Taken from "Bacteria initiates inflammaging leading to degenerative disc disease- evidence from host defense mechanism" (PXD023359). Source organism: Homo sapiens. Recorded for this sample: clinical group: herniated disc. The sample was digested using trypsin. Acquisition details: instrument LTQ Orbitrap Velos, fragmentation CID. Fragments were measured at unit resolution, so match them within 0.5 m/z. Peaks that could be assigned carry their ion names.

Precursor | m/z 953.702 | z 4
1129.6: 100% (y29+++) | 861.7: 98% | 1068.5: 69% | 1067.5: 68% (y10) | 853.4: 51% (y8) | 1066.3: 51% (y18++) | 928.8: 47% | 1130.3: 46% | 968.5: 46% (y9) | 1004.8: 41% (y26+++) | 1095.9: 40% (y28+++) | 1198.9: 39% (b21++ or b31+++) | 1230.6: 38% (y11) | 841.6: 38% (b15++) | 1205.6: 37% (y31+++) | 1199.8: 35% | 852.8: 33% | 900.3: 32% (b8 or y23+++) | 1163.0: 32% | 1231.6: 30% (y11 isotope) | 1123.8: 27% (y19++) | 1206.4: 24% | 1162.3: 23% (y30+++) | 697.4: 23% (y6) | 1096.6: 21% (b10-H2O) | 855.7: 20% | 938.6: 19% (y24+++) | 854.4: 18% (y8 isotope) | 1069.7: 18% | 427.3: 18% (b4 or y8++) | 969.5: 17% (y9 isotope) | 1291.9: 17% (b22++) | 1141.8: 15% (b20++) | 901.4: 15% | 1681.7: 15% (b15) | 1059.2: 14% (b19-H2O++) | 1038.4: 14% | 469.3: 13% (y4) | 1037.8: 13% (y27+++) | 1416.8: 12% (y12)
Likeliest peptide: TPEVTC[+71.0371]VVVDVSHEDPEVQFNWYVDGVEVHNAK
Conf.: more likely than not
Neutral mass: 3810.779 Da